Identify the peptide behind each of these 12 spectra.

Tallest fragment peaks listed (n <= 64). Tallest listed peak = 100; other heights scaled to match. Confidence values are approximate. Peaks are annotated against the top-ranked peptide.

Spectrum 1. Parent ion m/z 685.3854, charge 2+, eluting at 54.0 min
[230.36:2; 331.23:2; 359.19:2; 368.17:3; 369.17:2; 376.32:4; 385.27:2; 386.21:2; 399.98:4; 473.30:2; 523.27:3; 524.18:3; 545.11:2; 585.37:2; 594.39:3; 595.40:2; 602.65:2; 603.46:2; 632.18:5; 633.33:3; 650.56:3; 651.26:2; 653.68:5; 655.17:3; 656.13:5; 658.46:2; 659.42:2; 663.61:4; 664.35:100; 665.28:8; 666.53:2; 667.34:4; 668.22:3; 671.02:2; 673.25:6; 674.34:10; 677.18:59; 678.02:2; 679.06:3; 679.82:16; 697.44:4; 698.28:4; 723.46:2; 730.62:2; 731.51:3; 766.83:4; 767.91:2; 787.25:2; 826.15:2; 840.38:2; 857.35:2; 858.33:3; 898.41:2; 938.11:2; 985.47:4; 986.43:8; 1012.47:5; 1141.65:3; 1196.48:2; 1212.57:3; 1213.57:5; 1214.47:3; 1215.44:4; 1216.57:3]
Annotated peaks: 385.27 y3, 697.44 y6, 359.19 b1, 673.25 b4, 857.35 b6, 985.47 b7, 368.17 y3-17, 655.17 b4-18, 656.13 b4-17, 840.38 b6-17, 677.18 p-17(2+)
Ranking:
- [+229.1629]-ENAELAQPLR - 0.98
Protein's organism: Mus musculus

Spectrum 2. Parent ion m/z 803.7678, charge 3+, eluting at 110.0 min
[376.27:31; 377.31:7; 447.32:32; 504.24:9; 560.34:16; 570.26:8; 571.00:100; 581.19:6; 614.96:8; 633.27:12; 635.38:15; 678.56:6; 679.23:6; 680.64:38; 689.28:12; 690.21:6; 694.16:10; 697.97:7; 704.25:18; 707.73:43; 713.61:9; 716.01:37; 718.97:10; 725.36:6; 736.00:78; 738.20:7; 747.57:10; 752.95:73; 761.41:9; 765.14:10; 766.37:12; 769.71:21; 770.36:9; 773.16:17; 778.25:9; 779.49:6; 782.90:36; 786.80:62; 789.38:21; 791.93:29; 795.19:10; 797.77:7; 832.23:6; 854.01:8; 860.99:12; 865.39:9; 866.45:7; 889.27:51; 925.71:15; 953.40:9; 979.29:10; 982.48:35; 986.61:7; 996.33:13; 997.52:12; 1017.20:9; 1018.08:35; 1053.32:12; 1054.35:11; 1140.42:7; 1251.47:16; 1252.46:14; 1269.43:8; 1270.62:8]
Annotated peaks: 376.27 y1, 447.32 y2, 560.34 y3, 689.28 y4, 889.27 y6, 986.61 y7, 679.23 y11(2+), 707.73 y12(2+), 773.16 y13(2+), 865.39 b10, 996.33 b11, 1053.32 b12, 860.99 b19(2+), 925.71 b20(2+), 982.48 b21(2+), 571.00 b13(2+) or y9(2+), 635.38 b14(2+) or y10(2+), 1251.47 y10-18 or b14-18, 1269.43 y10 or b14, 797.77 p-18(3+), 377.31 y1 M+1, 690.21 y4 M+1, 866.45 b10 M+1
Ranking:
- [+42.0106]-AVAVAAAGVLMGSEPGPAEELAK[+229.1629] - 0.99
Protein's organism: Mus musculus

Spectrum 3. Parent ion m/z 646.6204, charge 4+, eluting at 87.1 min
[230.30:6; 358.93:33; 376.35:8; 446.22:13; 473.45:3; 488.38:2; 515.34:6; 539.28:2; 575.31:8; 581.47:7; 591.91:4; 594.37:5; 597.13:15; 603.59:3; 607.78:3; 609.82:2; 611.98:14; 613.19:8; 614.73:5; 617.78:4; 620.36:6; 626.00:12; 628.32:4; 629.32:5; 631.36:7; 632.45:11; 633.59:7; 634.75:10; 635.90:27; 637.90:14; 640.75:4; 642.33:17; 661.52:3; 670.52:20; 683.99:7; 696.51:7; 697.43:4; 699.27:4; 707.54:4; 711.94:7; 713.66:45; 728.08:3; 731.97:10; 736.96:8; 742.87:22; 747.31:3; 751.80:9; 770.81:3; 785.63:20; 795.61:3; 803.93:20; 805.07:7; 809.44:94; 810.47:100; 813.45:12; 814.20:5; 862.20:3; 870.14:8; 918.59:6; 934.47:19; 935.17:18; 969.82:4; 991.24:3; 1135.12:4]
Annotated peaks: 376.35 y1, 358.93 y4(2+), 597.13 y8(2+), 661.52 y9(2+), 711.94 y10(2+), 670.52 y14(3+), 713.66 y15(3+), 751.80 y16(3+), 446.22 b2, 575.31 b3, 747.31 b5, 581.47 b7(2+), 696.51 b9(2+), 731.97 b10(2+), 813.45 b11(2+), 870.14 b12(2+), 934.47 b13(2+), 515.34 y2-17, 642.33 p-18(4+)
Ranking:
- [+229.1629]-TDEATGK[+229.1629]TEAYLEAIRK[+229.1629] - 0.99
Protein's organism: Mus musculus

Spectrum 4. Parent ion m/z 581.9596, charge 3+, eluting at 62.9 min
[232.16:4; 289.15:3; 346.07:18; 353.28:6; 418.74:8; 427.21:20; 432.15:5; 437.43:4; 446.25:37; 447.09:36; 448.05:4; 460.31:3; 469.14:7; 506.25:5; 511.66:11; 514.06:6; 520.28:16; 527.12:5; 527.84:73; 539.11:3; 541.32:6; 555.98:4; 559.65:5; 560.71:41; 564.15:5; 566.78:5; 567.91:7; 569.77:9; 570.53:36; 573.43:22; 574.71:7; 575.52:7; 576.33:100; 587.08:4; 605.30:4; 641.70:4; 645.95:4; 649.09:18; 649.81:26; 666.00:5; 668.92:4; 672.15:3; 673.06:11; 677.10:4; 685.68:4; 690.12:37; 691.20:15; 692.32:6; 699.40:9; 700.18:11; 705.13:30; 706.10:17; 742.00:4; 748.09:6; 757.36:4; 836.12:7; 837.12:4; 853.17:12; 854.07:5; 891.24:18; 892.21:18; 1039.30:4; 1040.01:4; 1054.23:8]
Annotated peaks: 232.16 y2, 346.07 y3, 690.12 y6, 853.17 y7, 427.21 y7(2+), 1039.30 y8, 520.28 y8(2+), 506.25 b2, 705.13 b4, 891.24 b5, 446.25 b5(2+), 1054.23 b6, 527.84 b6(2+), 649.81 b8(2+), 700.18 b9(2+), 673.06 y6-17, 511.66 y8-17(2+) or y8-18(2+), 691.20 y6 M+1, 706.10 b4 M+1, 854.07 y7 M+1
Ranking:
- [+229.1629]-YLAQWYNETNGR - 0.99
Protein's organism: Mus musculus

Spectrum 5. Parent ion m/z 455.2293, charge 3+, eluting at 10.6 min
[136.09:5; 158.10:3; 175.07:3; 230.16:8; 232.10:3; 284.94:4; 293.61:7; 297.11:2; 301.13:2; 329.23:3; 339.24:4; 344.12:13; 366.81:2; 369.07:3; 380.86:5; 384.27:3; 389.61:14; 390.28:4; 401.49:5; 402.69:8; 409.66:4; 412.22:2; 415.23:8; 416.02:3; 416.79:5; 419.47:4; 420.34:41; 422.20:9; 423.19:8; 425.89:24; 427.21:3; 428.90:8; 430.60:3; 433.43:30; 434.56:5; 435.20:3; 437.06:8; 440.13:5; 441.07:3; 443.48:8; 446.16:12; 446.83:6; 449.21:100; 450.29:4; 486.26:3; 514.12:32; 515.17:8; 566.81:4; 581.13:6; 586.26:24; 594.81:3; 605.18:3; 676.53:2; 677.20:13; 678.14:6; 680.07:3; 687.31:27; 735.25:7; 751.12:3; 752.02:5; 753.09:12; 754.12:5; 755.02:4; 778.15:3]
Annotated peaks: 175.07 y1, 232.10 y2, 369.07 y3, 586.26 y5, 687.31 y6, 344.12 y6(2+), 415.23 b2, 514.12 b3, 677.20 b4, 389.61 b5(2+), 486.26 a3, 425.89 y7(2+) or y4, 449.21 p-18(3+), 136.09 imm Y, 515.17 b3 M+1, 678.14 b4 M+1
Ranking:
- [+229.1629]-GQVYTC[+57.0215]GHGR - 0.99
Protein's organism: Mus musculus

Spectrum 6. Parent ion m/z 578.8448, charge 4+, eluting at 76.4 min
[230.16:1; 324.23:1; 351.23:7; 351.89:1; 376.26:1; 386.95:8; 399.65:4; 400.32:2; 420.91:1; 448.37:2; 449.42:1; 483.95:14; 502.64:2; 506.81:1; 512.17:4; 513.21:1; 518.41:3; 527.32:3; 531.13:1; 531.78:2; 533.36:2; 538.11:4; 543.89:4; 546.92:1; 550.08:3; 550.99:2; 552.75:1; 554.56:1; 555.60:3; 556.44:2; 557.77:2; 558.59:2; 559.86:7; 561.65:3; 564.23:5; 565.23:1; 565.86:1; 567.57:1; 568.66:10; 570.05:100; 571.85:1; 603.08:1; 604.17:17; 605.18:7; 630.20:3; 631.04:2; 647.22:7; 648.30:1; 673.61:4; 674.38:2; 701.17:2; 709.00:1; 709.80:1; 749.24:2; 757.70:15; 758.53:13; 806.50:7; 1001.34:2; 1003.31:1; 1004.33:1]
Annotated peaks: 550.08 y3, 647.22 y4, 502.64 y5(2+), 673.61 y9(2+), 757.70 y11(2+), 806.50 y12(2+), 570.05 y13(3+), 604.17 b3, 483.95 b7(2+), 527.32 b8(2+), 568.66 b9-18(2+), 605.18 b3 M+1, 648.30 y4 M+1
Ranking:
- [+229.1629]-LFNPPPASTPGK[+229.1629]PSSK[+229.1629] - 0.99
Protein's organism: Mus musculus

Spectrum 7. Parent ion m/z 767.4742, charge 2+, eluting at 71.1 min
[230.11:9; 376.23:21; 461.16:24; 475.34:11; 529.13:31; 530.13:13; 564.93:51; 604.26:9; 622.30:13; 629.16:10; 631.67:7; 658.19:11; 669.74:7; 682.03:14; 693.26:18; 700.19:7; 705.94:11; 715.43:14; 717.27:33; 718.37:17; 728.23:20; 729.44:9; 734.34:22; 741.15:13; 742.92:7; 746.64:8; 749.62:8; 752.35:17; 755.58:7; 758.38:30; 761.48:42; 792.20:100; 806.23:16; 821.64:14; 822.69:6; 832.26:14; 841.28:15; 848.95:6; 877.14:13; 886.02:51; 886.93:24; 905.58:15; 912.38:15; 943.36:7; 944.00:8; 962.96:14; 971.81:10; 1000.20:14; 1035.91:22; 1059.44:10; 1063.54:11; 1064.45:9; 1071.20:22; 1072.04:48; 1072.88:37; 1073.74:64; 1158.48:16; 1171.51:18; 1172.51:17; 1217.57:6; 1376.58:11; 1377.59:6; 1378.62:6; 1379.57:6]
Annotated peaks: 376.23 y1, 475.34 y2, 622.30 y3, 693.26 y4, 806.23 y5, 905.58 y6, 1073.74 y8, 1217.57 y10, 461.16 b3, 629.16 b5, 728.23 b6, 841.28 b7, 912.38 b8, 1059.44 b9, 1158.48 b10, 604.26 y3-18, 700.19 a6, 758.38 p-18(2+)
Ranking:
- [+229.1629]-SGSPAVLAFVK[+229.1629] - 0.99
Protein's organism: Mus musculus

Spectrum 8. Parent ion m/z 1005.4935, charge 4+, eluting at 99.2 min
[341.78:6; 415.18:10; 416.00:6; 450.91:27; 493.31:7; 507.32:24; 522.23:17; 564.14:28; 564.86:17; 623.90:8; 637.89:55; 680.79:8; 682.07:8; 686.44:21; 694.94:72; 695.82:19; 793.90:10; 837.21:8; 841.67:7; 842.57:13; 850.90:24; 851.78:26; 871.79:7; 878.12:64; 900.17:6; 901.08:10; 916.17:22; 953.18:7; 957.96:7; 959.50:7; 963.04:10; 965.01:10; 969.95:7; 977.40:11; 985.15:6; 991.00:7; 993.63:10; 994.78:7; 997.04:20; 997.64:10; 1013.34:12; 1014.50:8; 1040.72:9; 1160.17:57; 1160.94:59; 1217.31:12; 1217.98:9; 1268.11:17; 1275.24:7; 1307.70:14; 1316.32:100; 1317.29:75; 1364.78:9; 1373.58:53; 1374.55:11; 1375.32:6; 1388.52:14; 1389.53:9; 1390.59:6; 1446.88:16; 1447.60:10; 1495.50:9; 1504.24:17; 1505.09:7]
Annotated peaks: 522.23 y4, 957.96 y18(2+), 1160.17 y21(2+), 1217.31 y22(2+), 1316.32 y24(2+), 878.12 y24(3+), 1373.58 y25(2+), 916.17 y25(3+), 1446.88 y26(2+), 965.01 y26(3+), 1040.72 y28(3+), 341.78 b4(2+), 415.18 b5(2+), 450.91 b6(2+), 507.32 b7(2+), 637.89 b9(2+), 1388.52 b10, 694.94 b10(2+), 793.90 b12(2+), 850.90 b13(2+), 1389.53 b10 M+1
Ranking:
- [+229.1629]-VSHEFAINFNPTNPFC[+57.0215]SGVDGIAQAYSAC[+57.0215]LPHIR - 0.90
Protein's organism: Mus musculus

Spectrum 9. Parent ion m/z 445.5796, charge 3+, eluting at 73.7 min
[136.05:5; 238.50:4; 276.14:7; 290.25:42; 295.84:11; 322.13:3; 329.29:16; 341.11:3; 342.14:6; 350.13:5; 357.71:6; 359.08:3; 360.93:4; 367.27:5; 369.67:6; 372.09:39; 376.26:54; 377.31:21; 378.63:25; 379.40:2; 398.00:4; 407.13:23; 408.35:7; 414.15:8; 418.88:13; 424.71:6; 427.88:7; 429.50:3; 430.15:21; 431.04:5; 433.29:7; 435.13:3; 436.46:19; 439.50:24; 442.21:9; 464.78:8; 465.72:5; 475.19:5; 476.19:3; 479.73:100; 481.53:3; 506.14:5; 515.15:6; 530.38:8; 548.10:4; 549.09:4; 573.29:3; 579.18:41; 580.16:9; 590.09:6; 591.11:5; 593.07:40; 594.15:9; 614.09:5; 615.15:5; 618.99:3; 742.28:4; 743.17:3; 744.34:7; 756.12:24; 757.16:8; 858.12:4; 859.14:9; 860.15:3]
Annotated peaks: 407.13 y3, 593.07 y4, 756.12 y5, 378.63 y5(2+), 329.29 b1, 442.21 b2, 579.18 b3, 290.25 b3(2+), 742.28 b4, 372.09 b4(2+), 464.78 b5(2+), 515.15 b6(2+), 414.15 a2, 439.50 p-18(3+), 136.05 imm Y, 580.16 b3 M+1, 594.15 y4 M+1, 757.16 y5 M+1
Ranking:
- [+229.1629]-VLHYWTMR - 0.99
Protein's organism: Mus musculus

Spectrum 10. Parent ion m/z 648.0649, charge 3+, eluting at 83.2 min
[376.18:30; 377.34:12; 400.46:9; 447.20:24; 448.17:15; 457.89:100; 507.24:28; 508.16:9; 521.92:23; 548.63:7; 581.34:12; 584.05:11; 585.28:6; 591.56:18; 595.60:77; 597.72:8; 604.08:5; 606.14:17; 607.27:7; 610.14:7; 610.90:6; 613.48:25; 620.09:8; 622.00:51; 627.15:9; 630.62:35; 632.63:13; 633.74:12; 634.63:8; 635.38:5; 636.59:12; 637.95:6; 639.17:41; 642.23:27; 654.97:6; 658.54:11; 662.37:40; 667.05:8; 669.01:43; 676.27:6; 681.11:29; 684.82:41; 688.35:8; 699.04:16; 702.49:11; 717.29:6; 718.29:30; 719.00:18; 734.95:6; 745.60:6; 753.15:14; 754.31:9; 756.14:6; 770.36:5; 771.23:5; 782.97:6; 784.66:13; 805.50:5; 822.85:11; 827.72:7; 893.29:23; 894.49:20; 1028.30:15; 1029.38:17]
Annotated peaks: 376.18 y1, 507.24 y2, 606.14 y3, 753.15 y4, 1028.30 y6, 622.00 y8(2+), 400.46 b3(2+), 457.89 b4(2+), 521.92 b5(2+), 595.60 b6(2+), 669.01 b7(2+), 718.29 b8(2+), 642.23 p-18(3+), 508.16 y2 M+1, 607.27 y3 M+1
Ranking:
- [+229.1629]-K[+229.1629]LVDQFFVMK[+229.1629] - 0.99
Protein's organism: Mus musculus

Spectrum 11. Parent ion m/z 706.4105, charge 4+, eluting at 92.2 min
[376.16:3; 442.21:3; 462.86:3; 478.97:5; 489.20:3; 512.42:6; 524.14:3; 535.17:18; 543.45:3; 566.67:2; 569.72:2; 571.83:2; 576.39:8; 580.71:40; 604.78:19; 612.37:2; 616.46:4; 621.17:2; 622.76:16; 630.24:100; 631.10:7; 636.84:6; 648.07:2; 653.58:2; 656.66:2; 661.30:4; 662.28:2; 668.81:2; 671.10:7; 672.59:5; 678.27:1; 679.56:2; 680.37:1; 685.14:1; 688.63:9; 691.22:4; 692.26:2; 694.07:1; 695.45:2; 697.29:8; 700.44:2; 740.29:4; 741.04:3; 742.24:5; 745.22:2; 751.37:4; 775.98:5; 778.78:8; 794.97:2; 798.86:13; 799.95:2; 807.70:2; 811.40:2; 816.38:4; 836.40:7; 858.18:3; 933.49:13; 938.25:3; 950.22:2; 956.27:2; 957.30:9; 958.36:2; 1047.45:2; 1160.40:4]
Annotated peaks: 376.16 y1, 462.86 y6(2+), 576.39 y8(2+), 604.78 y9(2+), 775.98 y13(2+), 933.49 y16(2+), 622.76 y16(3+), 957.30 b7, 672.59 b11(2+), 751.37 b13(2+), 798.86 b14-18(2+), 958.36 b7 M+1
Ranking:
- [+229.1629]-VASLEEVPFAAASIGQVHQGLLK[+229.1629] - 0.99
Protein's organism: Mus musculus

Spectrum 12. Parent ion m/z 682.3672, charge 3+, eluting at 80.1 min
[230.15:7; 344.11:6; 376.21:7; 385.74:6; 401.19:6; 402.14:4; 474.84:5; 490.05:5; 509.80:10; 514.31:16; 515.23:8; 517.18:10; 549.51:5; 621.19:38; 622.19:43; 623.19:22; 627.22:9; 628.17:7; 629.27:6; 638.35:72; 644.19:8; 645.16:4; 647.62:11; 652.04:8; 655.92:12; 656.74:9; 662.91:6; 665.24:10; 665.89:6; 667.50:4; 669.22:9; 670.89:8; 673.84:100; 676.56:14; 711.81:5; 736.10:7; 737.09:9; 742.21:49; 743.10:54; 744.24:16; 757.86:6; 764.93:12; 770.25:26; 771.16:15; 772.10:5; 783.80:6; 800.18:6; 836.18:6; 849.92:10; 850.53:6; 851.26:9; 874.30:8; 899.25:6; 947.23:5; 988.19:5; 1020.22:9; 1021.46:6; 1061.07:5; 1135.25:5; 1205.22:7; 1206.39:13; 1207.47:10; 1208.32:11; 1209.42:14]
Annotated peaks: 517.18 y5, 770.25 y8, 385.74 y8(2+), 899.25 y9, 514.31 y10(2+), 947.23 b6, 509.80 b7(2+), 638.35 b9(2+), 764.93 b12(2+), 849.92 y16-18(2+), 676.56 p-18(3+), 771.16 y8 M+1
Ranking:
- [+229.1629]-VYPETQAQEPGVAASLR - 0.90
Protein's organism: Mus musculus

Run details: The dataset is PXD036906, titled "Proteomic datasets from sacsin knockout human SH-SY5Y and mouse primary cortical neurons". The specimen is from Mus musculus. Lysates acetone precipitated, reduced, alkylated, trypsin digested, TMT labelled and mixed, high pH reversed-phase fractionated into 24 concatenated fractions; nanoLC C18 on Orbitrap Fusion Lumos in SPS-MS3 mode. Proteolysis was carried out with trypsin. Fragment ions were generated by CID. Fragment masses are of low resolution, good to about 0.5 m/z.